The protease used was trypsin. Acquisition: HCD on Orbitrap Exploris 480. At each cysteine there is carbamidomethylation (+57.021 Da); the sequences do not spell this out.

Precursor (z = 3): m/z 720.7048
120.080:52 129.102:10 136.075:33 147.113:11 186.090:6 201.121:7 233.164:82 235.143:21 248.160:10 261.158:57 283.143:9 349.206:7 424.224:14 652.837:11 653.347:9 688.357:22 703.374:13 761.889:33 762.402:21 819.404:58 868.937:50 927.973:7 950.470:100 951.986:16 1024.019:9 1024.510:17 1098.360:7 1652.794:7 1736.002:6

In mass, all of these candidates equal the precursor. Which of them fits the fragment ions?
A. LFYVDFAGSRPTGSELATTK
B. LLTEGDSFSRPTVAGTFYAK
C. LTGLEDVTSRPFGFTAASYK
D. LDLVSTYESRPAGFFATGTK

LFYVDFAGSRPTGSELATTK, option A.

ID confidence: 99%
Ion assignments: 147.113 (y1); 248.160 (y2); 349.206 (y3); 652.837 (y13++); 688.357 (y14++); 761.889 (y15++); 819.404 (y16++); 868.937 (y17++); 950.470 (y18++); 1024.019 (y19++); 261.158 (b2); 424.224 (b3); 129.102 (y1-H2O); 233.164 (a2); 120.080 (F immonium); 136.075 (Y immonium)